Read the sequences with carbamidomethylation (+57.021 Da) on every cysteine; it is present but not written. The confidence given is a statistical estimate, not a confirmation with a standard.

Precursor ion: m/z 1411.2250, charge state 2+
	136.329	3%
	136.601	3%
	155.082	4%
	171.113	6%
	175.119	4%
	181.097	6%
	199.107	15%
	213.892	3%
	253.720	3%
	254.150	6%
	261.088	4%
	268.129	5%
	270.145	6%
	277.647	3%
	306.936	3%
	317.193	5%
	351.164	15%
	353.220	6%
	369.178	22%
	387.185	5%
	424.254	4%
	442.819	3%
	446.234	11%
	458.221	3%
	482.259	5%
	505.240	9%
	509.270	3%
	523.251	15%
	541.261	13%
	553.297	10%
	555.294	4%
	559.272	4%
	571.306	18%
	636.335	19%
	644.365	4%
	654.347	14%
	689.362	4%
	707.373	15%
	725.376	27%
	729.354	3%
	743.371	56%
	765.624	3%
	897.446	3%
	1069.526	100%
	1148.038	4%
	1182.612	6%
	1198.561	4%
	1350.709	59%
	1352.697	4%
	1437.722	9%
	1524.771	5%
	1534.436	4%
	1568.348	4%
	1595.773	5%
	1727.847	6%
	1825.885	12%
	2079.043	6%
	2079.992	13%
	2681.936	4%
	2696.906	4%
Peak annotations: 155.082 (b2-H2O+), 171.113 (int PT-CO), 175.119 (y1+), 181.097 (int PT-H2O), 199.107 (int PT), 254.150 (int PGV), 270.145 (b3+), 317.193 (y3+), 353.220 (int PGVV), 387.185 (int PTST), 446.234 (y4+), 458.221 (b5+), 541.261 (b6-H2O+), 555.294 (int PGVVMA), 559.272 (b6+), 571.306 (int PTSTIA), 654.347 (b7-H2O+), 725.376 (b8-H2O+), 743.371 (y7+), 1069.526 (y10+), 1182.612 (y11+), 1350.709 (y13+), 1437.722 (y14+), 1524.771 (y15+), 1595.773 (y16+), 1825.885 (y18+), 2079.043 (b22+)
Putative IDs:
1. TAPTSTIAPGVVMASSPALPTQPAEEAAR (prob. 99%)
Mods: none
Molecular formula: C121H201N33O42S
Observed mass: 2820.435 Da

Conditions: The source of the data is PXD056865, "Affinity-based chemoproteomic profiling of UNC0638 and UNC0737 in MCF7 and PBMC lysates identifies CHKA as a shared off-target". Sample organism: Homo sapiens. The sample: strain: MCF7; material: whole cell lysate; extract: affinity pull-down on immobilised UNC0965 (biotinylated UNC0638). Proteins were digested with trypsin. Acquisition instrument: Q Exactive. Charge deconvolution was applied to those fragments whose charge was readable.